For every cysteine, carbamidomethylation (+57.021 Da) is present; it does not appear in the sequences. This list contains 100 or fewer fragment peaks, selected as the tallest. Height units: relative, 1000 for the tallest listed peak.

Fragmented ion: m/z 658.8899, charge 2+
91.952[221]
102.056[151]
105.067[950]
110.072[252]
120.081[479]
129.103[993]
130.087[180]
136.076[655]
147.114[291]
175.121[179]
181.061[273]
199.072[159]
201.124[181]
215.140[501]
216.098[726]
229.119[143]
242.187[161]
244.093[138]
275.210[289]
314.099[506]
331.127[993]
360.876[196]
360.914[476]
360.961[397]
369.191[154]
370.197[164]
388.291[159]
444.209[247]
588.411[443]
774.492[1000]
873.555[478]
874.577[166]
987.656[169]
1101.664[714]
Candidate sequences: {"SQDLVWSIIKK": "99%"}
PTMs: none | Calculated mass: 1315.7500 Da | Precursor error: +11.6 ppm | Explained intensity: 59% | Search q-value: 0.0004 | Protein match: Large ribosomal subunit protein eL28 (rpl28, Q9GS21) | Precursor neutral mass: 1315.765 Da
Ions assigned: 129.103: y1-H2O; 130.087: y1-NH3; 147.114: y1; 199.072: b2-NH3; 201.124: int(SI); 216.098: b2; 229.119: int(DL); 242.187: int(IK); 244.093: int(QD); 275.210: y2; 314.099: b3-NH3; 331.127: b3; 388.291: y3; 444.209: b4; 588.411: y5; 774.492: y6; 873.555: y7; 1101.664: y9

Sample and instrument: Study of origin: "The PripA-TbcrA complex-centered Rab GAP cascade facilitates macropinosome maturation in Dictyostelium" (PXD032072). Source organism: Dictyostelium discoideum. For digestion, trypsin was used. Instrument and fragmentation method: Q Exactive, HCD.